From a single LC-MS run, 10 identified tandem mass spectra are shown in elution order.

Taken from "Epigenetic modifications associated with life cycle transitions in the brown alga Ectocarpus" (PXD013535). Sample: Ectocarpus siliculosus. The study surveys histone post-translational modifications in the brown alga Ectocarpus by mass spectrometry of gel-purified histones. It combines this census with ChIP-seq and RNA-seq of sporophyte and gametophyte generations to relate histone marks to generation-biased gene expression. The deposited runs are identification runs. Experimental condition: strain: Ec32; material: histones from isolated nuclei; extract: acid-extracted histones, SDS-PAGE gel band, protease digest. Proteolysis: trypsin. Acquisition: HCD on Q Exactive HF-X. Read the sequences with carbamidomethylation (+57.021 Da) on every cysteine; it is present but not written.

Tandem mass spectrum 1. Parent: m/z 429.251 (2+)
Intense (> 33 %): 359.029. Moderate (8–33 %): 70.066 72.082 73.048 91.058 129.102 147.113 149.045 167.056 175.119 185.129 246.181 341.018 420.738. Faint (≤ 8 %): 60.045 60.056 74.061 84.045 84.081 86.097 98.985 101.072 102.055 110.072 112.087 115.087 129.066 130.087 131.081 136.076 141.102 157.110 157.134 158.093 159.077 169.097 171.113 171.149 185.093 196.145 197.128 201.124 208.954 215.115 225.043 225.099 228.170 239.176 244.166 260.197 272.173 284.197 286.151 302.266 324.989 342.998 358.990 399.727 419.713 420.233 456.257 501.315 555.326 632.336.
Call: RAEVVAGR - highly likely, 90%
Modified residues: none | Explained intensity: 13% | From protein: Nucleosome assembly protein (Esi_0033_0017, D7FXQ6)
Labelled peaks:
ion	m/z
y(1)	175.119
y(5)	501.315
b(4)	456.257
b(5)	555.326
y(1)-H2O	157.110
y(1)-NH3	158.093
y(2)-NH3	215.115
y(3)-NH3	286.151
parent-NH3++	420.738
Imm-V	72.082
Imm-E-H2O	84.045
Imm-E	102.055
Imm-R-NH3	112.087

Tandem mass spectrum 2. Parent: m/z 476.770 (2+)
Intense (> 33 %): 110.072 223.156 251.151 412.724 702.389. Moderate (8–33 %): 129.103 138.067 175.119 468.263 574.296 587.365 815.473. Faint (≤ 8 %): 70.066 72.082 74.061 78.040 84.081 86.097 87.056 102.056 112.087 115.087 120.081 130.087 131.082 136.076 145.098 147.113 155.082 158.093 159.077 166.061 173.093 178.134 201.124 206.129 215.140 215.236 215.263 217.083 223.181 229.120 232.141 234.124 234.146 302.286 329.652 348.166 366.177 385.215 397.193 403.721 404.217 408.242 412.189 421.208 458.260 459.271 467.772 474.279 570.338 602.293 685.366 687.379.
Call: HLDLNGRK - almost certain, 99%
Modified residues: none | Explained intensity: 65% | From protein: Adhesin domain-containing protein (Esi_0024_0144, D8LJ91)
Labelled peaks:
ion	m/z
y(1)	147.113
y(4)	474.279
y(5)	587.365
y(6)	702.389
y(7)	815.473
y(7)++	408.242
b(2)	251.151
b(3)	366.177
b(7)++	403.721
y(1)-H2O	129.103
y(1)-NH3	130.087
y(5)-NH3	570.338
y(6)-NH3	685.366
b(3)-H2O	348.166
a(2)	223.156
internal LD-CO	201.124
internal LD	229.120
Imm-K-NH3	84.081
Imm-L/I	86.097
Imm-N	87.056
Imm-H	110.072
Imm-R-NH3	112.087

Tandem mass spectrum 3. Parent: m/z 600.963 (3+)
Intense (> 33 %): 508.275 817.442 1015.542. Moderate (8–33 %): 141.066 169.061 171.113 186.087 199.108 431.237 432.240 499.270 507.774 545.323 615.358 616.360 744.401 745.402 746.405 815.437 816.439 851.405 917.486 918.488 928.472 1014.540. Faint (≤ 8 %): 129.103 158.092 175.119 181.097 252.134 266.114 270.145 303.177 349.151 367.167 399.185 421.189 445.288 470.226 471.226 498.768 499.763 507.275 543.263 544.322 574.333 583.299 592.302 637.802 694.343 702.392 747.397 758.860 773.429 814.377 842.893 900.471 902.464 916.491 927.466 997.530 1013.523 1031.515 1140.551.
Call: VGQELNEEEAQEAARK - highly likely, 90%
Modified residues: none | Explained intensity: 9% | From protein: Translation Initiation Inhibitor (Esi_0066_0076, D8LRH0)
Labelled peaks:
ion	m/z
y(4)	445.288
y(5)	574.333
y(6)	702.392
y(7)	773.429
y(8)	902.464
y(9)	1031.515
y(11)++	637.802
y(12)++	694.343
y(13)++	758.860
y(15)++	851.405
y(14)-NH3++	814.377
y(15)-NH3++	842.893
a(2)	129.103
Likely co-fragmented peptide: ANPTAEALQQR (2+, m/z 599.81): y(1) 175.119, b(2) 186.087, y(2) 303.177, y(3) 431.237, y(4) 544.322, y(5) 615.358, y(6) 744.401, y(7) 815.437

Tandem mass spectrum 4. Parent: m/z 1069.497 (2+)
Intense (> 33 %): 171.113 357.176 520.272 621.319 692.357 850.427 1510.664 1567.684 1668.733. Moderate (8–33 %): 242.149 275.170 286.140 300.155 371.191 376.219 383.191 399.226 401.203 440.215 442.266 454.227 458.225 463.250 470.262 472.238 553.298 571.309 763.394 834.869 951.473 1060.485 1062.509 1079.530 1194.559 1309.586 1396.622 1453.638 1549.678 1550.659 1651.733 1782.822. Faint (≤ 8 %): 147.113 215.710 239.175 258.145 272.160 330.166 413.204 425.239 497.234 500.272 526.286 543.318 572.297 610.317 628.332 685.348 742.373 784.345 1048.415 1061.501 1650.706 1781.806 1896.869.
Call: AVADLTGGGSDDQTSAATGSTQK - almost certain, 99%
Modified residues: none | Explained intensity: 87% | From protein: Uncharacterized protein (Esi_0281_0046, D8LK79)
Labelled peaks:
ion	m/z
y(1)	147.113
y(2)	275.170
y(3)	376.219
y(4)	463.250
y(5)	520.272
y(6)	621.319
y(7)	692.357
y(8)	763.394
y(9)	850.427
y(10)	951.473
y(11)	1079.530
y(12)	1194.559
y(13)	1309.586
y(14)	1396.622
y(15)	1453.638
y(16)	1510.664
y(17)	1567.684
y(17)++	784.345
y(18)	1668.733
y(18)++	834.869
y(19)	1781.806
b(2)	171.113
b(3)	242.149
b(4)	357.176
b(5)	470.262
b(6)	571.309
b(7)	628.332
b(8)	685.348
b(9)	742.373
y(2)-NH3	258.145
y(11)-NH3	1062.509
y(17)-H2O	1549.678
y(17)-NH3	1550.659
y(18)-H2O	1650.706
b(6)-H2O	553.298
b(7)-H2O	610.317
a(5)	442.266
parent-H2O++	1060.485
internal LTG	272.160
internal VAD	286.140
internal ADL	300.155
internal DLT	330.166
internal VADL	399.226
internal ADLT	401.203
y(19) isotope	1782.822

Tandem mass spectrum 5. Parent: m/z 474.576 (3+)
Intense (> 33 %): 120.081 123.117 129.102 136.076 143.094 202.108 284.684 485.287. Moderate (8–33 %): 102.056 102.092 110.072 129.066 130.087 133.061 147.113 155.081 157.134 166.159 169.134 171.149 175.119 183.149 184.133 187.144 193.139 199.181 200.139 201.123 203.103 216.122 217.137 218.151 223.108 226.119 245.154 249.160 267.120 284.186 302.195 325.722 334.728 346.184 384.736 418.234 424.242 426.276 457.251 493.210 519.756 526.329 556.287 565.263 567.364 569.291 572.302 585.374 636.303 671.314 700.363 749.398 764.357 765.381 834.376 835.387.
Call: LMATAVAGAAM(+15.99)EAAK - highly likely, 90%
Modified residues: oxidation on M11 | Explained intensity: 19% | From protein: EF-hand domain-containing protein (Esi_0178_0041, D7FNB9)
Labelled peaks:
ion	m/z
y(1)	147.113
y(2)	218.151
y(4)	418.234
y(5)	565.263
y(6)	636.303
y(8)	764.357
y(9)	835.387
y(1)-H2O	129.102
y(1)-NH3	130.087
y(2)-H2O	200.139
y(2)-NH3	201.123
y(6)-CH4SO	572.302
y(8)-CH4SO	700.363
a(2)	217.137
Imm-E	102.056

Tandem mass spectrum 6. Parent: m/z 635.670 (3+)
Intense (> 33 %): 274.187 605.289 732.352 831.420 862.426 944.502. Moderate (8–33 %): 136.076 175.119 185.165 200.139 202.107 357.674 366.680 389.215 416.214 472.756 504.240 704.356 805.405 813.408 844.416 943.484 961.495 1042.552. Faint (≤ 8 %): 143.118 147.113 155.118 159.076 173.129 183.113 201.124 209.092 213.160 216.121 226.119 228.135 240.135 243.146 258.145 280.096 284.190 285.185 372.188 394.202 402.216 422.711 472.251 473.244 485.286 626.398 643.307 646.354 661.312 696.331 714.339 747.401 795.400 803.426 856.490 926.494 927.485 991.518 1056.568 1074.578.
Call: NKETSTAVLVGTVTDDVR - almost certain, 99%
Modified residues: none | Explained intensity: 83% | From protein: Cytoplasmic ribosomal protein L18 (Esi_0017_0105, D7FML2)
Labelled peaks:
ion	m/z
y(1)	175.119
y(2)	274.187
y(3)	389.215
y(4)	504.240
y(5)	605.289
y(6)	704.356
y(7)	805.405
y(8)	862.426
y(9)	961.495
y(10)	1074.578
b(2)	243.146
b(3)	372.188
b(6)	661.312
b(7)	732.352
b(7)++	366.680
b(8)	831.420
b(8)++	416.214
b(9)	944.502
b(9)++	472.756
y(7)-H2O++	394.202
y(8)-H2O	844.416
y(8)-H2O++	422.711
y(9)-H2O	943.484
y(10)-H2O	1056.568
b(2)-NH3	226.119
b(6)-H2O	643.307
b(7)-H2O	714.339
b(7)-H2O++	357.674
b(8)-H2O	813.408
b(9)-H2O	926.494
b(9)-NH3	927.485
a(8)	803.426
internal GT	159.076
internal TV-CO	173.129
internal TV-H2O	183.113
internal VL-CO	185.165
internal TV	201.124
internal VL	213.160
internal KE-H2O	240.135
internal KE	258.145

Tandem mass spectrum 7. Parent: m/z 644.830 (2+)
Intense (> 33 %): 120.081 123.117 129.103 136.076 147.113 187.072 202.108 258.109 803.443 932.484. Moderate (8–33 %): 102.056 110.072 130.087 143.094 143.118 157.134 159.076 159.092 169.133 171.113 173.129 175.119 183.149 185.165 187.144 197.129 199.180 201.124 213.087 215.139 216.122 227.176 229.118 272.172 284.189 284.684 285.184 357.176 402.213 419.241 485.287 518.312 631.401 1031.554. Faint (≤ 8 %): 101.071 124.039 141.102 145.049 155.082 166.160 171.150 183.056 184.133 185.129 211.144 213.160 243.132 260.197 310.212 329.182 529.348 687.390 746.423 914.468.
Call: DAAVEGDLVFPR - almost certain, 99%
Modified residues: none | Explained intensity: 50% | From protein: tRNA Pseudouridine Synthase D domain-containing protein (PUS, D7G805)
Labelled peaks:
ion	m/z
y(1)	175.119
y(2)	272.172
y(3)	419.241
y(4)	518.312
y(6)	746.423
y(7)	803.443
y(8)	932.484
y(9)	1031.554
b(2)	187.072
b(3)	258.109
b(4)	357.176
y(3)-NH3	402.213
y(8)-H2O	914.468
a(2)	159.076
a(4)	329.182
internal AV-CO	143.118
internal AV	171.113
internal LV-CO	185.165
internal VE-CO	201.124
internal LV	213.160
internal VE	229.118
Imm-E	102.056
Imm-F	120.081

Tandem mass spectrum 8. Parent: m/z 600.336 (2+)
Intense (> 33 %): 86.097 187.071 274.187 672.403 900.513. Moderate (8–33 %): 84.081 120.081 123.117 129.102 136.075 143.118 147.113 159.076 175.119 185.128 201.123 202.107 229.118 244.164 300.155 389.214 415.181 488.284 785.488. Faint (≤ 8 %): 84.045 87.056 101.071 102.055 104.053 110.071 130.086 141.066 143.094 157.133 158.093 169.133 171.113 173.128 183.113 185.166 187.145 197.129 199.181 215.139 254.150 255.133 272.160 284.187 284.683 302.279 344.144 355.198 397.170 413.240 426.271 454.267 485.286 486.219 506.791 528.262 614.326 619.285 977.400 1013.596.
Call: DALDLALVDVR - almost certain, 99%
Modified residues: none | Explained intensity: 68% | From protein: 15-cis-phytoene synthase (PSY, D7FT46)
Labelled peaks:
ion	m/z
y(1)	175.119
y(2)	274.187
y(3)	389.214
y(4)	488.284
y(6)	672.403
y(7)	785.488
y(8)	900.513
y(9)	1013.596
b(2)	187.071
b(3)	300.155
b(4)	415.181
b(5)	528.262
y(1)-NH3	158.093
b(4)-H2O	397.170
a(2)	159.076
a(3)	272.160
internal AL-CO	157.133
internal AL	185.128
internal LD-CO	201.123
internal LD	229.118
internal ALDL	413.240
Imm-L/I	86.097

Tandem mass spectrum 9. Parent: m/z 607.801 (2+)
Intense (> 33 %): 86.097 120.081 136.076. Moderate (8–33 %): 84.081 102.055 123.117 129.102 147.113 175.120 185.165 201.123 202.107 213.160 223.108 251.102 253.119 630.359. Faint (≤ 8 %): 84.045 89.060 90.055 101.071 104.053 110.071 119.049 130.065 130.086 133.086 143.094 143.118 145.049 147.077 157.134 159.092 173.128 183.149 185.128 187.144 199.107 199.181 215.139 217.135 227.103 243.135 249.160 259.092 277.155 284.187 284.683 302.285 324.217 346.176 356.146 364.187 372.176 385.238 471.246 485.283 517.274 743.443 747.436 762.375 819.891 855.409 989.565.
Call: VLEELSGFSYA - highly likely, 90%
Modified residues: none | Explained intensity: 53% | From protein: Oxidoreductase, short chain dehydrogenase/reductase family (Esi_0041_0014, D8LMR3)
Labelled peaks:
ion	m/z
y(1)	90.055
y(2)	253.119
b(2)	213.160
b(4)	471.246
a(2)	185.165
internal LS-CO	173.128
internal LS	201.123
internal LE-CO	215.139
internal SY-CO	223.108
internal LE	243.135
internal SY	251.102
internal EE	259.092
internal LEE	372.176
Imm-E-H2O	84.045
Imm-L/I	86.097
Imm-E	102.055
Imm-F	120.081
Imm-Y	136.076

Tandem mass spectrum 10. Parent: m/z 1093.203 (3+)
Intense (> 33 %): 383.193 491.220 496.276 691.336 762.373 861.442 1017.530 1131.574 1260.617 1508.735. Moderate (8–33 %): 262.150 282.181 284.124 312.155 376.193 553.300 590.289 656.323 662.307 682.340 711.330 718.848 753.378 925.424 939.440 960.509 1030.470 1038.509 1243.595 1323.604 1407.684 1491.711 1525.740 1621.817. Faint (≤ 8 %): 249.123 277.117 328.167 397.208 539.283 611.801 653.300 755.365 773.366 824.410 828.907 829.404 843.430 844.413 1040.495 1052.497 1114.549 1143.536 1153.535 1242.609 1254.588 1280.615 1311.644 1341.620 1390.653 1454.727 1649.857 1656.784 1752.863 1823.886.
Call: VDPAIGEAGDIDTSLAMLTFENGVVATVDNSR - almost certain, 99%
Modified residues: none | Explained intensity: 85% | From protein: Inositol 2-dehydrogenase (Esi_0022_0162, D8LIK6)
Labelled peaks:
ion	m/z
y(2)	262.150
y(3)	376.193
y(4)	491.220
y(5)	590.289
y(6)	691.336
y(7)	762.373
y(8)	861.442
y(9)	960.509
y(10)	1017.530
y(11)	1131.574
y(12)	1260.617
y(13)	1407.684
y(14)	1508.735
y(15)	1621.817
y(16)	1752.863
y(17)	1823.886
b(3)	312.155
b(4)	383.193
b(5)	496.276
b(6)	553.300
b(7)	682.340
b(8)	753.378
b(10)	925.424
b(11)	1038.509
b(12)	1153.535
b(13)	1254.588
b(14)	1341.620
b(16)	1525.740
b(17)	1656.784
y(8)-H2O	843.430
y(8)-NH3	844.413
y(11)-NH3	1114.549
y(12)-H2O	1242.609
y(12)-NH3	1243.595
y(13)-NH3	1390.653
y(14)-NH3	1491.711
b(14)-H2O	1323.604
internal TF	249.123
internal FE	277.117
internal PAI	282.181
internal DPA	284.124
internal DPAI	397.208
internal PAIGEA	539.283